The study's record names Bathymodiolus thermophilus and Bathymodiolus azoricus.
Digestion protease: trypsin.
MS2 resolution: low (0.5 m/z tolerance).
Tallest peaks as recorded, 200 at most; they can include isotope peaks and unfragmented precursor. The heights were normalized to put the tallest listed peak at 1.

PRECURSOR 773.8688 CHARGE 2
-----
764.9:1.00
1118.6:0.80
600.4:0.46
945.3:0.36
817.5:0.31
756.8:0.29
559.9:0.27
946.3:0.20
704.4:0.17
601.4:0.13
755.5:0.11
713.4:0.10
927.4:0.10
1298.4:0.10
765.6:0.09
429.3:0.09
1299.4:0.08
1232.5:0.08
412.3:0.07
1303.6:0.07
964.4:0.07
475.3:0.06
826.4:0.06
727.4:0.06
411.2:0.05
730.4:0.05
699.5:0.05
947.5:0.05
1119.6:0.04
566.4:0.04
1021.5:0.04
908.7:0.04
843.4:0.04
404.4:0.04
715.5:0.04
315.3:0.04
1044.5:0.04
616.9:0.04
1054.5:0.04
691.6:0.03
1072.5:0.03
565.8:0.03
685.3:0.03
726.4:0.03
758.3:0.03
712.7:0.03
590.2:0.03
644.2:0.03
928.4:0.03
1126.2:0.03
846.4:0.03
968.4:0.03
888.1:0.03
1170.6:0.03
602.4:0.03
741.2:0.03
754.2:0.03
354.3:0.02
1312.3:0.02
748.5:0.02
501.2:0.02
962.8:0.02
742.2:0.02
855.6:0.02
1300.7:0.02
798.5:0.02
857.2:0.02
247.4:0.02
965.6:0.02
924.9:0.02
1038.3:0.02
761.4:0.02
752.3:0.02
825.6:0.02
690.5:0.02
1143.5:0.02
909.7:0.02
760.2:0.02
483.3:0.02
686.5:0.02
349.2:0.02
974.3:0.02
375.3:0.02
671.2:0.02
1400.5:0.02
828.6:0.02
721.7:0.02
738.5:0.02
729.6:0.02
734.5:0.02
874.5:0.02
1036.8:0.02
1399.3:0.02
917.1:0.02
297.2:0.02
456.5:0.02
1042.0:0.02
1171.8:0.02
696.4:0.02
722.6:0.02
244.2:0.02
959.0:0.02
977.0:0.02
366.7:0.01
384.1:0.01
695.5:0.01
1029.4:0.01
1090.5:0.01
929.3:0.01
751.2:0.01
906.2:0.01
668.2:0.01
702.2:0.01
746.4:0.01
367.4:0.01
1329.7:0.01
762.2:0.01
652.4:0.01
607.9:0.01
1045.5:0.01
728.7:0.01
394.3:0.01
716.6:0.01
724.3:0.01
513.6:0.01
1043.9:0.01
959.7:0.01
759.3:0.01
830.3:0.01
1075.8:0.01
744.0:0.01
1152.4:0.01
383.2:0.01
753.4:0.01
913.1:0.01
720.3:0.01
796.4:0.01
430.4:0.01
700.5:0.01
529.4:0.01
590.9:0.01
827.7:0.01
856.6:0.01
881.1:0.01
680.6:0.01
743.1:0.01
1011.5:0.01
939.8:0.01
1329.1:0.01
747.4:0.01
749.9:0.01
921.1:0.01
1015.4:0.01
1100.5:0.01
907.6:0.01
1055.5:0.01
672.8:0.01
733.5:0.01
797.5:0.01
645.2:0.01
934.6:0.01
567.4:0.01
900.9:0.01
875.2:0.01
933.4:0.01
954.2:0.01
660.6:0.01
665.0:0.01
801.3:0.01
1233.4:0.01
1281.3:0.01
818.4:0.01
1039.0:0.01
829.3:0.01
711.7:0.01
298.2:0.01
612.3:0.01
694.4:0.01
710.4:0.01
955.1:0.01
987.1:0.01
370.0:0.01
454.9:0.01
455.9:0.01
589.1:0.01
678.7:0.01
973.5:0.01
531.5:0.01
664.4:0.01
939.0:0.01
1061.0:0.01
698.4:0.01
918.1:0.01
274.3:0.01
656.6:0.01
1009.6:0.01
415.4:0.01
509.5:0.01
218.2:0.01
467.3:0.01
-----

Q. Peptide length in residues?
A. A total of 14 residues.

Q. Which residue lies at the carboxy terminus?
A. The residue is lysine (K).

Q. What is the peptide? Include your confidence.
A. QDANPGFINDAWAK
Conf.: high

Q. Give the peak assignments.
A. 315.3 is b3, 404.4 is y3, 411.2 is b4-H2O, 412.3 is b4-NH3, 429.3 is b4, 430.4 is b4 13C, 475.3 is y4, 559.9 is y10²⁺, 590.2 is y5, 616.9 is y11²⁺, 704.4 is y6, 713.4 is b7-NH3, 730.4 is b7, 764.9 is parent-H2O²⁺, 817.5 is y7, 818.4 is y7 13C, 826.4 is b8-NH3, 843.4 is b8, 964.4 is y8, 1021.5 is y9, 1044.5 is a10, 1054.5 is b10-H2O, 1055.5 is b10-H2O 13C, 1072.5 is b10, 1118.6 is y10, 1119.6 is y10 13C, 1232.5 is y11, 1233.4 is y11 13C, 1303.6 is y12

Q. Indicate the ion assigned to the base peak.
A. Identity of m/z 764.9: parent-H2O²⁺ - the whole peptide after loss of water.